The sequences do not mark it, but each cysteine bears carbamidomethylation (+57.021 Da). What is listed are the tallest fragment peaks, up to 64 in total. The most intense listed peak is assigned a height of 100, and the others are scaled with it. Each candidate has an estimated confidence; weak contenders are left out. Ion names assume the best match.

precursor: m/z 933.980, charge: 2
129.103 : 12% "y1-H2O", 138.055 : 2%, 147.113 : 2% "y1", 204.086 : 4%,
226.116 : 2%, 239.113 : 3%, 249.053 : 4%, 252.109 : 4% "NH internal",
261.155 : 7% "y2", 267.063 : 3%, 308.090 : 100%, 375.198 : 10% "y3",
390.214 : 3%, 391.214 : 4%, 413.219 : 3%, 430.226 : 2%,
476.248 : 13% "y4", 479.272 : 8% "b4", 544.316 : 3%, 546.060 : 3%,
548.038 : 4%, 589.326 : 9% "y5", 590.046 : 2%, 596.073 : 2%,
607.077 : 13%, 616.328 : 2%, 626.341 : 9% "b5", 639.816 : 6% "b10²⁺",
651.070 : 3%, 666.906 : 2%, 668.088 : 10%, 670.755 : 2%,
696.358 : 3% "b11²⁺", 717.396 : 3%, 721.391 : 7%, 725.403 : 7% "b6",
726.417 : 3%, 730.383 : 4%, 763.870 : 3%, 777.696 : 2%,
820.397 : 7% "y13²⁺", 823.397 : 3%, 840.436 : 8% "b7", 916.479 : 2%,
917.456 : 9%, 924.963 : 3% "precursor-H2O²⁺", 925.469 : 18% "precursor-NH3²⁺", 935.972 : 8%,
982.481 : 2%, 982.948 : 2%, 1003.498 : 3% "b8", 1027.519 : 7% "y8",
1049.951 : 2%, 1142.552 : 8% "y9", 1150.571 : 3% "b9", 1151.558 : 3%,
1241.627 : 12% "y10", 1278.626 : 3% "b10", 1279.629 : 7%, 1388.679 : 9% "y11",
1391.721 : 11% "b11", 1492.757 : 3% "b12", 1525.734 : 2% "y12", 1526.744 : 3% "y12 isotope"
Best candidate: KVNHFVDYFQLTNNK (99%)
PTMs: none
Bonds covered: 13 of 14
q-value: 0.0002
Protein match: Hemelipoglycoprotein, putative (IscW_ISCW021709, B7Q406)
Precursor neutral mass: 1865.945 Da
Order not shown by the fragments: K1-V2

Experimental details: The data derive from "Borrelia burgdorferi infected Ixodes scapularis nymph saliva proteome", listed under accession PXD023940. Experimental condition: organism: Ixodes scapularis; material: saliva. Digestion enzyme: trypsin. Acquisition instrument: Q Exactive.